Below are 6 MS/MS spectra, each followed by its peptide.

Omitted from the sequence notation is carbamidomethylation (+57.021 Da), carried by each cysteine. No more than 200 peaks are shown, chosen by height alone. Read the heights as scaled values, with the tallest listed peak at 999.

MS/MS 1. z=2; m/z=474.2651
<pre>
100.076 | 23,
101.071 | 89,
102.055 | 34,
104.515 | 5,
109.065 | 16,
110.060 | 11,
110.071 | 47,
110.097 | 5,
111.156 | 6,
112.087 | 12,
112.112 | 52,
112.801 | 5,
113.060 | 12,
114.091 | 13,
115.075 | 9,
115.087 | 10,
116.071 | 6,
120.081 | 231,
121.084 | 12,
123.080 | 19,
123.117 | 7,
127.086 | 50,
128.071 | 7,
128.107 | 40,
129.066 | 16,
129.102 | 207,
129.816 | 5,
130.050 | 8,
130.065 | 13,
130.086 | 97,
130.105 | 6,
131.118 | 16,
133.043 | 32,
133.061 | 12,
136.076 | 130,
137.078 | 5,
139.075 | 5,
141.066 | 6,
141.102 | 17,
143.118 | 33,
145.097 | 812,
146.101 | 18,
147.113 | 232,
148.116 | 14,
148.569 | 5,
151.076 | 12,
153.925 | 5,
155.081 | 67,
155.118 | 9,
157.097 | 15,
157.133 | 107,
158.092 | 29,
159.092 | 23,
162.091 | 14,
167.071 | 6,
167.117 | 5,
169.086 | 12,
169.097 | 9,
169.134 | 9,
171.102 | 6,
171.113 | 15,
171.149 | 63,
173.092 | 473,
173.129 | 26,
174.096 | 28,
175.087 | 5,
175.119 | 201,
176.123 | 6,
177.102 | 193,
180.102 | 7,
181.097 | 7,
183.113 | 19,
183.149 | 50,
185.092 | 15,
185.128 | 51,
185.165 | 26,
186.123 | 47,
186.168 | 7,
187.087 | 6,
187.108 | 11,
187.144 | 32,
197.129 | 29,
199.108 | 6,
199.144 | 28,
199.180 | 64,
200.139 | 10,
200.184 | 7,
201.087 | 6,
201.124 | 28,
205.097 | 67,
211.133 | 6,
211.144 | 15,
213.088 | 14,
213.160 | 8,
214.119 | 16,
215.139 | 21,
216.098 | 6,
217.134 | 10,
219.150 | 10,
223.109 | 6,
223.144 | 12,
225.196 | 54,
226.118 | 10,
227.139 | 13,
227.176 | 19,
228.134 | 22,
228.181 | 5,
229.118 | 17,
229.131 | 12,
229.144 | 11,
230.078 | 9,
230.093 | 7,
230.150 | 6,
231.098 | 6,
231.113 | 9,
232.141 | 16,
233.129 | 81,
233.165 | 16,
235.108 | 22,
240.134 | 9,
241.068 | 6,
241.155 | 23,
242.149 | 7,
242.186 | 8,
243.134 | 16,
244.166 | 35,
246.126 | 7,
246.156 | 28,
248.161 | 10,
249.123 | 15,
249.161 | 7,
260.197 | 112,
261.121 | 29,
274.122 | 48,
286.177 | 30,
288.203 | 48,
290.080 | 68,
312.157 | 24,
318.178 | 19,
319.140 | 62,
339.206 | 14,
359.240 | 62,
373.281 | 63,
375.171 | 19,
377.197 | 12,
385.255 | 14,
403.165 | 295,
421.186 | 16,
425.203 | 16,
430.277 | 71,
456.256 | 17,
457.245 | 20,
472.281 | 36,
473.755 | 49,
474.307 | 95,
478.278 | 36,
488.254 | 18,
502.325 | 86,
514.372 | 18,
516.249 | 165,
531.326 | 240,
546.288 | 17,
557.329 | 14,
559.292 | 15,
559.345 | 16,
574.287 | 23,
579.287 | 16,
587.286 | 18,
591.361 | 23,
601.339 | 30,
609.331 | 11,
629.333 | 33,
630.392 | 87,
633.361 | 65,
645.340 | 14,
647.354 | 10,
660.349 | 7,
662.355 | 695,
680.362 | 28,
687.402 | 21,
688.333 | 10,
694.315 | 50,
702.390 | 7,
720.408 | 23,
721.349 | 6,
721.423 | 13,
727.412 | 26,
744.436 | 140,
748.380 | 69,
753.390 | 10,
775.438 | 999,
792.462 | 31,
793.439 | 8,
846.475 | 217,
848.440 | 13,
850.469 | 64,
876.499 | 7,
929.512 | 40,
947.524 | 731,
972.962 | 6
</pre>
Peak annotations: 147.113 is y1, 260.197 is y2, 373.281 is y3, 502.325 is y4, 662.355 is y5, 775.438 is y6, 846.475 is y7, 173.092 is b2, 286.177 is b3, 688.333 is b6, 129.102 is y1-H2O, 130.086 is y1-NH3, 242.186 is y2-H2O, 155.081 is b2-H2O, 145.097 is a2, 947.524 is parent, 157.133 is internal AI-CO, 185.128 is internal AI, 199.180 is internal IL-CO, 215.139 is internal EI-CO, 227.176 is internal IL, 243.134 is internal EI, 246.126 is internal IC-CO, 274.122 is internal IC, 290.080 is internal CE, 403.165 is internal ICE, 516.249 is internal ICEI, 102.055 is imm(E), 133.043 is imm(C(cam)), 146.101 is a2+i, 148.116 is y1+i, 174.096 is b2+i, 200.184 is internal IL-CO+i, 228.181 is internal IL+i
What it could be: {"TAICEILK": "high"}

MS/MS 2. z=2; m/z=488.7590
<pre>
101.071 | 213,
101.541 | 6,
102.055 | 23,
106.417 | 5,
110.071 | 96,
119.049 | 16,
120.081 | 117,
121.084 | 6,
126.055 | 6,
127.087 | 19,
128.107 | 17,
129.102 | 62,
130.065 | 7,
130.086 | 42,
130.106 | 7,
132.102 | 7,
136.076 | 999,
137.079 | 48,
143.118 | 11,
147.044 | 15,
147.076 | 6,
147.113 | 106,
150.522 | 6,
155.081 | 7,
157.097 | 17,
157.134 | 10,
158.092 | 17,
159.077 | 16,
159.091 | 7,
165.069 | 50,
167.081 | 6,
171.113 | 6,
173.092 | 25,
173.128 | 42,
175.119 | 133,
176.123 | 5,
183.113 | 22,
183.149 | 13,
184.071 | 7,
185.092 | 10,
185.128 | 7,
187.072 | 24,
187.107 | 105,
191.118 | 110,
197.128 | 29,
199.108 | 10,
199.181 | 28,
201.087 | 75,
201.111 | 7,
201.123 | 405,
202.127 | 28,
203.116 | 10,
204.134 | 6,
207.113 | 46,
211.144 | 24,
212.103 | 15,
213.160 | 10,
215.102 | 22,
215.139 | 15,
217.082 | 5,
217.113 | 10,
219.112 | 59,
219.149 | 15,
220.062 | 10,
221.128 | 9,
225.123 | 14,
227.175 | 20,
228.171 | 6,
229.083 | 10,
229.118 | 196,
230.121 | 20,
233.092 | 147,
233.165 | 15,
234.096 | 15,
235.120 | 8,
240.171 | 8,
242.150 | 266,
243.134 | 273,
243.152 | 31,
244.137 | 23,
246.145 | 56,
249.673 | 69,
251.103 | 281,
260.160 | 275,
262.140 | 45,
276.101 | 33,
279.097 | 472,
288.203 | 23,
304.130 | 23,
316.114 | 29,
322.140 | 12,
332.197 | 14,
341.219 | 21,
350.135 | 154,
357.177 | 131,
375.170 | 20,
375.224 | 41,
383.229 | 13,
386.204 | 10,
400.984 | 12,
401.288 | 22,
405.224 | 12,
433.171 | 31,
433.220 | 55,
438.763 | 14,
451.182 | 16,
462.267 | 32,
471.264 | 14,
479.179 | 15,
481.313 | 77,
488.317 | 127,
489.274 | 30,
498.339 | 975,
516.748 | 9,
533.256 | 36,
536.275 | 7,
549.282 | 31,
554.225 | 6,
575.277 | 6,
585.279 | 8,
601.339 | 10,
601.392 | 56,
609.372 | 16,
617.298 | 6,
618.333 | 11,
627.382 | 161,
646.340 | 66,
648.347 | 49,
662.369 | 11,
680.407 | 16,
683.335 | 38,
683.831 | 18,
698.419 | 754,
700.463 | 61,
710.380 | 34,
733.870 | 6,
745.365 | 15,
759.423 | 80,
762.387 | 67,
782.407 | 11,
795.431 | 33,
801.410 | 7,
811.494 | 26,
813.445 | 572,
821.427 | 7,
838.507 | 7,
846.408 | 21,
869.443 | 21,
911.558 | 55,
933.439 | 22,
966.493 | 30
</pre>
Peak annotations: 175.119 is y1, 288.203 is y2, 401.288 is y3, 498.339 is y4, 249.673 is y4²⁺, 627.382 is y5, 698.419 is y6, 813.445 is y7, 279.097 is b2, 350.135 is b3, 479.179 is b4, 158.092 is y1-NH3, 481.313 is y4-NH3, 609.372 is y5-H2O, 680.407 is y6-H2O, 795.431 is y7-H2O, 251.103 is a2, 322.140 is a3, 451.182 is a4, 159.077 is internal DA-CO, 173.092 is internal AE-CO, 183.149 is internal PL-CO, 187.072 is internal DA, 199.181 is internal LL-CO, 201.087 is internal AE, 211.144 is internal PL, 227.175 is internal LL, 316.114 is internal DAE, 102.055 is imm(E), 136.076 is imm(Y), 137.079 is imm(Y)+i, 176.123 is y1+i
What it could be: {"YDAEPLLR": "high"}

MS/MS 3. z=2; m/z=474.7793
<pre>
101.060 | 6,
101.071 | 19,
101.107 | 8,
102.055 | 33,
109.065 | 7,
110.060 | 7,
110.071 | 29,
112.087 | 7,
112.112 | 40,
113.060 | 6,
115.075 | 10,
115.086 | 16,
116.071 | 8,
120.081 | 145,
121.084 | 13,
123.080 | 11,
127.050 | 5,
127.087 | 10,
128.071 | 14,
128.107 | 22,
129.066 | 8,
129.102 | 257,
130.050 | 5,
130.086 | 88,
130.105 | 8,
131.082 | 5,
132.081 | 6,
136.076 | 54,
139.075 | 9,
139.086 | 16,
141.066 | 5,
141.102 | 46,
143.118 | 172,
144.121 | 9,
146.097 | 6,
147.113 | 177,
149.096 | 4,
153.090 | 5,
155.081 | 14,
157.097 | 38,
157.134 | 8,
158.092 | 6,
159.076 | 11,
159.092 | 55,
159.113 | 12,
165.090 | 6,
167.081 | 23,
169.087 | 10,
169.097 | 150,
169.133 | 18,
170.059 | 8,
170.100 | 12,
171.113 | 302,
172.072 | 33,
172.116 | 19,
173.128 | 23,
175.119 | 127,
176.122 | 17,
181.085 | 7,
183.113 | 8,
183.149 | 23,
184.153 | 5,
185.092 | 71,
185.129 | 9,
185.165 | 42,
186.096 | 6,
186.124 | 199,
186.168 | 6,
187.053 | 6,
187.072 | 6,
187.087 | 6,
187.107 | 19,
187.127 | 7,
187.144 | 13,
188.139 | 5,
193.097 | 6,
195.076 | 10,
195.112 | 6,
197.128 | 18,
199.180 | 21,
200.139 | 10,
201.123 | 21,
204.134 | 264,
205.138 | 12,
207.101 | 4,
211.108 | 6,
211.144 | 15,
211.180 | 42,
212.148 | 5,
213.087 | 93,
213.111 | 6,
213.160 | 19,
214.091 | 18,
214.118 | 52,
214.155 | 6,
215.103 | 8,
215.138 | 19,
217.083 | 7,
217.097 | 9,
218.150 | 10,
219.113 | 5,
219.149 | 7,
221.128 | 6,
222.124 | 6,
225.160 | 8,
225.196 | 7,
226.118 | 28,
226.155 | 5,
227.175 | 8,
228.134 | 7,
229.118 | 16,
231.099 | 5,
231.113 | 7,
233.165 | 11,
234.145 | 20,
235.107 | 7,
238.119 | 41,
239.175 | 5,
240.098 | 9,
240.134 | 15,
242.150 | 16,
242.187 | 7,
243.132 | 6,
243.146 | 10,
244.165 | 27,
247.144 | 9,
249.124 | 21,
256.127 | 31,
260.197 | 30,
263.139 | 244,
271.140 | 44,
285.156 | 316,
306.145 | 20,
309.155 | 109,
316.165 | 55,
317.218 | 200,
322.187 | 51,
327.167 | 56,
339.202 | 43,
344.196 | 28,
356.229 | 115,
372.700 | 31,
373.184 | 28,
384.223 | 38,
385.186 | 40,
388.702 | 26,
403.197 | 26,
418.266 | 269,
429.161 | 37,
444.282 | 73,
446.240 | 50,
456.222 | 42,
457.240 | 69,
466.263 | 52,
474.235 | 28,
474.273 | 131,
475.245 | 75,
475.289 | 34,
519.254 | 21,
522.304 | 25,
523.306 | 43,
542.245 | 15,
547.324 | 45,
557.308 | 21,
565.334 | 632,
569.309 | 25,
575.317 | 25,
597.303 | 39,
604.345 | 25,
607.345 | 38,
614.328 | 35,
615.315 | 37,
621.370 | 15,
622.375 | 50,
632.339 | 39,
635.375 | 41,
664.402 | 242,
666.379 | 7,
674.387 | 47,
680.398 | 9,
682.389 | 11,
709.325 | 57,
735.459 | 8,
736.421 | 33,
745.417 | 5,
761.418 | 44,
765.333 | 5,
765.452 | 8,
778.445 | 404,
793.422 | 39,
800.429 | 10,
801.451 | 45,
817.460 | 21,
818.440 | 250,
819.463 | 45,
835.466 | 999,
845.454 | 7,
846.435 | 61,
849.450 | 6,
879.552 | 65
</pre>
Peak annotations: 147.113 is y1, 204.134 is y2, 317.218 is y3, 418.266 is y4, 565.334 is y5, 664.402 is y6, 778.445 is y7, 835.466 is y8, 171.113 is b2, 285.156 is b3, 384.223 is b4, 632.339 is b6, 745.417 is b7, 129.102 is y1-H2O, 130.086 is y1-NH3, 186.124 is y2-H2O, 187.107 is y2-NH3, 201.123 is y4-NH3²⁺, 547.324 is y5-H2O, 761.418 is y7-NH3, 817.460 is y8-H2O, 818.440 is y8-NH3, 614.328 is b6-H2O, 615.315 is b6-NH3, 143.118 is a2, 356.229 is a4, 604.345 is a6, 466.263 is parent-NH3²⁺, 172.072 is internal GN, 187.144 is internal TL-CO, 197.128 is internal TL-H2O, 214.118 is internal NV, 215.138 is internal TL, 219.149 is internal VF-CO, 221.128 is internal FT-CO, 231.113 is internal FT-H2O, 247.144 is internal VF, 249.124 is internal FT, 271.140 is internal GNV, 101.107 is imm(K), 120.081 is imm(F), 121.084 is imm(F)+i, 130.105 is y1-H2O+i, 144.121 is a2+i, 172.116 is b2+i, 205.138 is y2+i
What it could be: {"LGNVFTLGK": "high"}

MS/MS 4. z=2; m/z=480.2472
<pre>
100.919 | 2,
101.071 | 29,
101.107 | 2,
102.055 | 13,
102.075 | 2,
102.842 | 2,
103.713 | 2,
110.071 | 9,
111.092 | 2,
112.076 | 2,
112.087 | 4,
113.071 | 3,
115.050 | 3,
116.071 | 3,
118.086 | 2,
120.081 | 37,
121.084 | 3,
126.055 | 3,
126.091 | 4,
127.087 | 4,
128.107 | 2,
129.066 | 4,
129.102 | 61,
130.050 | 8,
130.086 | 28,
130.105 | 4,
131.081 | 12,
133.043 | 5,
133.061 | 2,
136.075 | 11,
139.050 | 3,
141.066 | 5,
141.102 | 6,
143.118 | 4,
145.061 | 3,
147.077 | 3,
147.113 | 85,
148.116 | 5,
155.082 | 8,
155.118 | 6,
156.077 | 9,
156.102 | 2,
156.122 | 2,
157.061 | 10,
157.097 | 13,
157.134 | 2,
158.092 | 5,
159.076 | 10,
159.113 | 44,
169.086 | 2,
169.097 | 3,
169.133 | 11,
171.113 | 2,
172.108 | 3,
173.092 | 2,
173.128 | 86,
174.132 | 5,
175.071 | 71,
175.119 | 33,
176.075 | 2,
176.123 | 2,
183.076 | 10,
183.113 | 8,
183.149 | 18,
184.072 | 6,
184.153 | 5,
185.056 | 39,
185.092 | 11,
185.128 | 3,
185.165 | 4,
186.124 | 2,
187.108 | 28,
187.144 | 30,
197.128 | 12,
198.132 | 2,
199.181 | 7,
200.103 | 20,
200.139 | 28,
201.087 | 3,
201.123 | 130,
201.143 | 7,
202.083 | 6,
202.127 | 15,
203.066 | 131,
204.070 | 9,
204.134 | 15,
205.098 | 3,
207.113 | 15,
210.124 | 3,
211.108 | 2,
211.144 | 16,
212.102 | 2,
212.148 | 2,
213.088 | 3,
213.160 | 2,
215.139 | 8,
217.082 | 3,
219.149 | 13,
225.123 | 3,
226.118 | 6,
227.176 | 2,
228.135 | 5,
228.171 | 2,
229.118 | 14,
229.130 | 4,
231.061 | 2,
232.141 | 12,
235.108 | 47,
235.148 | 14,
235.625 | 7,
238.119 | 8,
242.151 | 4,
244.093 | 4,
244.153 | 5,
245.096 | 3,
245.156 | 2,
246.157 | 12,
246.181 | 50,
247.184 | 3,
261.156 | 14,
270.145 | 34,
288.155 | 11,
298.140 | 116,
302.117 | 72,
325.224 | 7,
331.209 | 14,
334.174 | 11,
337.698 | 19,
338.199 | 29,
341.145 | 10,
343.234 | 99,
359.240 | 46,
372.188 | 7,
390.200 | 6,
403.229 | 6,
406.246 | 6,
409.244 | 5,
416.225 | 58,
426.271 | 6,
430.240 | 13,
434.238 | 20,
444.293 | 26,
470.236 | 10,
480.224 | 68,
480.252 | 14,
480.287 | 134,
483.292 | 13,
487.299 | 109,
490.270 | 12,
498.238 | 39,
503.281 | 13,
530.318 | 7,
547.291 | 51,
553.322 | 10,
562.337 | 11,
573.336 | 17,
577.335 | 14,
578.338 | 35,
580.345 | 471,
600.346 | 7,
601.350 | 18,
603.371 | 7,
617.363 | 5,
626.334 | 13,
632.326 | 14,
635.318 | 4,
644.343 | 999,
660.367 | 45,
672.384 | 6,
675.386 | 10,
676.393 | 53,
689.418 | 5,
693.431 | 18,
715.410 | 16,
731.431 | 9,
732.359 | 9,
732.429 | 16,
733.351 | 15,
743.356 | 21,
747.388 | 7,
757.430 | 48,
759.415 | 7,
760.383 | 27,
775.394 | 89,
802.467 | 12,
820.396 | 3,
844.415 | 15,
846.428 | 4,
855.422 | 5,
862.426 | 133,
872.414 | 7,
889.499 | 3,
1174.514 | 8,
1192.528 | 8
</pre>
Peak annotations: 147.113 is y1, 246.181 is y2, 343.234 is y3, 490.270 is y4, 547.291 is y5, 644.343 is y6, 757.430 is y7, 203.066 is b2, 129.102 is y1-H2O, 130.086 is y1-NH3, 228.171 is y2-H2O, 325.224 is y3-H2O, 426.271 is y4-CH4SO, 483.292 is y5-CH4SO, 580.345 is y6-CH4SO, 693.431 is y7-CH4SO, 185.056 is b2-H2O, 298.140 is b3-H2O, 175.071 is a2, 288.155 is a3, 127.087 is internal PG-CO, 155.082 is internal PG, 169.133 is internal PV-CO, 173.128 is internal SL-CO, 183.113 is internal SL-H2O, 183.149 is internal LP-CO, 197.128 is internal PV, 201.123 is internal SL, 211.144 is internal LP, 245.096 is internal M[Oxidation]P, 302.117 is internal PGM[Oxidation], 498.238 is internal PGM[Oxidation]PV, 101.107 is imm(K), 130.105 is y1-H2O+i, 148.116 is y1+i, 174.132 is internal SL-CO+i, 176.075 is a2+i, 184.153 is internal LP-CO+i, 198.132 is internal PV+i, 202.127 is internal SL+i, 204.070 is b2+i, 212.148 is internal LP+i, 247.184 is y2+i
What it could be: {"DSLPGM[Oxidation]PVK": "high"}

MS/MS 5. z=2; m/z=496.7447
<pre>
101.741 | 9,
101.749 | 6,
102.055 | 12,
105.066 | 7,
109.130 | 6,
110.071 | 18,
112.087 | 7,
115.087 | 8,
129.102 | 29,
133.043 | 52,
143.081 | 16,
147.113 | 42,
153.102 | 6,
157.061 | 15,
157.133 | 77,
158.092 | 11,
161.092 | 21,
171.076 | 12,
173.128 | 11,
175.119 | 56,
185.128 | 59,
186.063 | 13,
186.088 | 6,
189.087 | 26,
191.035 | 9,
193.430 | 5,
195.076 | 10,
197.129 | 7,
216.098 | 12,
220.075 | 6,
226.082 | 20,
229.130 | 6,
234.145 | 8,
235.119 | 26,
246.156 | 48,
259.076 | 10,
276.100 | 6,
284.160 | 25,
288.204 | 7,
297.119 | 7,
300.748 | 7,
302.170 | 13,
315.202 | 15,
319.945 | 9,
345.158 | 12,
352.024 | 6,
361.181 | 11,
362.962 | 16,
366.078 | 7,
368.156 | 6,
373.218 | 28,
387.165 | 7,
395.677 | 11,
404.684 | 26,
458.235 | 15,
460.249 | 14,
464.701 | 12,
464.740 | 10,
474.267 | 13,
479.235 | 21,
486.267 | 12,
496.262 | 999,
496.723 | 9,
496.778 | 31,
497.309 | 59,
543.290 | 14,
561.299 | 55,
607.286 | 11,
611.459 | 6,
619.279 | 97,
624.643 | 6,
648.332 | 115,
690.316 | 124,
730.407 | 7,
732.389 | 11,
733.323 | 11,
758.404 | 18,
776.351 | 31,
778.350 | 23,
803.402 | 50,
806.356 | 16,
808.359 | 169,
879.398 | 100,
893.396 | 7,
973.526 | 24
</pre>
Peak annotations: 175.119 is y1, 373.218 is y3, 474.267 is y4, 561.299 is y5, 648.332 is y6, 808.359 is y7, 404.684 is y7²⁺, 879.398 is y8, 185.128 is b2, 345.158 is b3, 158.092 is y1-NH3, 543.290 is y5-H2O, 395.677 is y7-H2O²⁺, 157.133 is a2, 112.087 is imm(R-NH3), 133.043 is imm(C(cam))
What it could be: {"IACSSTPTR": "high"}

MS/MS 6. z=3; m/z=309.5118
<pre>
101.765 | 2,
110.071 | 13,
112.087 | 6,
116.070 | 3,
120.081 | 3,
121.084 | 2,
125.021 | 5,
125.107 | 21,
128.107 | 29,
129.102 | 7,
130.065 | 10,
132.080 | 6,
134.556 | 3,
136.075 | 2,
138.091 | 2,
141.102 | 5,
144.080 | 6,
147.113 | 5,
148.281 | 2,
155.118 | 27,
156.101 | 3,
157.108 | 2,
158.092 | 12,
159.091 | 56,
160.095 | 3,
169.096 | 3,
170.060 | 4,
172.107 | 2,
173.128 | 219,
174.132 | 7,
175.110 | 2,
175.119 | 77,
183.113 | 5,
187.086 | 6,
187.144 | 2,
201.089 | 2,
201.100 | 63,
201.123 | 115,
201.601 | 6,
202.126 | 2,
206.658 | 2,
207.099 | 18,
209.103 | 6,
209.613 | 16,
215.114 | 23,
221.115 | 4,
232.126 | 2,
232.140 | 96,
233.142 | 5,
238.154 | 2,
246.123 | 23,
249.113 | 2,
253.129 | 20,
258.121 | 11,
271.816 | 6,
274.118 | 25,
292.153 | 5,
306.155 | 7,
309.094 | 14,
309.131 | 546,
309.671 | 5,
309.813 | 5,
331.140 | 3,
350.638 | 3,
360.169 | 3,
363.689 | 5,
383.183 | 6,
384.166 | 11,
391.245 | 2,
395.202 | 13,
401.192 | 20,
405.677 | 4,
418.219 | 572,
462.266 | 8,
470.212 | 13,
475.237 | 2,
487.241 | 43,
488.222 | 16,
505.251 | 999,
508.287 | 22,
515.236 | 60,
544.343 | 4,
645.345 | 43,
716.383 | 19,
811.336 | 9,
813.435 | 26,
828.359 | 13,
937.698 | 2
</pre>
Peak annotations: 175.119 is y1, 232.140 is y2, 395.202 is y3, 508.287 is y4, 645.345 is y5, 716.383 is y6, 813.435 is y7, 271.816 is y7³⁺, 157.108 is y1-H2O, 158.092 is y1-NH3, 215.114 is y2-NH3, 110.071 is imm(H), 112.087 is imm(R-NH3), 136.075 is imm(Y), 233.142 is y2+i
What it could be: {"LPAHLYGR": "fairly high"}

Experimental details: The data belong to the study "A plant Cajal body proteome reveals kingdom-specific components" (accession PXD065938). Source organism: Nicotiana benthamiana. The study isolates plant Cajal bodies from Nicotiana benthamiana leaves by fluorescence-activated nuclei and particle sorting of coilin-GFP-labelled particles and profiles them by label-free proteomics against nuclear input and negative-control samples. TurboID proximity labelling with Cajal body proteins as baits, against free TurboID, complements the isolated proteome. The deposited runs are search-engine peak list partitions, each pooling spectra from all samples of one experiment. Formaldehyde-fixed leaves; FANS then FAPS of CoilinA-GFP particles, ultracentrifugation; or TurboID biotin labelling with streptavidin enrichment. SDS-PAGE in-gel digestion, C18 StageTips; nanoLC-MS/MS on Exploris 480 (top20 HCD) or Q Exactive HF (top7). Cleavage enzyme: trypsin. Note that fragments of known charge are reported as if singly charged.